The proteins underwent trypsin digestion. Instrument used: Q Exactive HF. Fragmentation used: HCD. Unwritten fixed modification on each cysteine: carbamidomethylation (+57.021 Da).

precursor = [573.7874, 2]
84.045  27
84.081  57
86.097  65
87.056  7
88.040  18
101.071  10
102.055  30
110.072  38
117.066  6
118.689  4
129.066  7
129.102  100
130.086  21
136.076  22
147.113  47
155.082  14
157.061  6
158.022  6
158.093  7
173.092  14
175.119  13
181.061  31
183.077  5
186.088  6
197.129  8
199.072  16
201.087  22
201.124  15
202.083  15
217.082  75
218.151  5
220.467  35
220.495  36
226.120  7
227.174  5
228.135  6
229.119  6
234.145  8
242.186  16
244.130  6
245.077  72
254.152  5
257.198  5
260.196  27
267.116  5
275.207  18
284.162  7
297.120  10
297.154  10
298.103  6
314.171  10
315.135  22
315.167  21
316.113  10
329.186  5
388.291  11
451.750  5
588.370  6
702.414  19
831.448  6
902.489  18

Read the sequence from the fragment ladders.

Neutral precursor mass: 1145.560 Da, from m/z 573.7874 at charge 2+.

For the y series, read from the C-terminus and start from water plus a proton (19.018):
y1 147.113: +128.095 = K
y2 275.207: +128.094 = K
y3 388.291: +113.084 = L/I
y5 588.370: +200.079 = tentatively A + E, order unknown
y6 702.414: +114.044 = N
y7 831.448: +129.034 = E
y8 902.489: +71.041 = A
Taking the last y ion from MH+ leaves 244.08 = tentatively D + E, or M(+15.99) + P, order unknown

From a start of one proton (1.007), the b ions read from the N-terminal end:
b2 245.077: +244.070 = tentatively D + E, or M(+15.99) + P, order unknown
b3 316.113: +71.036 = A

These steps get as far as <244.070>AEN<200.079>LKK, leaving the gaps open. Read L as L or I.

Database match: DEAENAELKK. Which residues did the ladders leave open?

Gap 244.070 -> DE (244.070)
Gap 200.079 -> AE (200.080)
The peptide's calculated mass is 1145.556 Da.

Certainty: 99%
Peak annotations: 129.102 = y1-18; 217.082 = a2; 245.077 = b2; 86.097 = imm(L/I); 84.081 = imm(K-17); 147.113 = y1; 102.055 = imm(E); 84.045 = imm(E-18); 130.086 = y1-17; 702.414 = y6; 275.207 = y2; 902.489 = y8; 88.040 = a1; 388.291 = y3; 314.171 = internal AEL; 316.113 = b3; 87.056 = imm(N); 588.370 = y5; 831.448 = y7; 298.103 = b3-18; 257.198 = y2-18; 451.750 = y8^2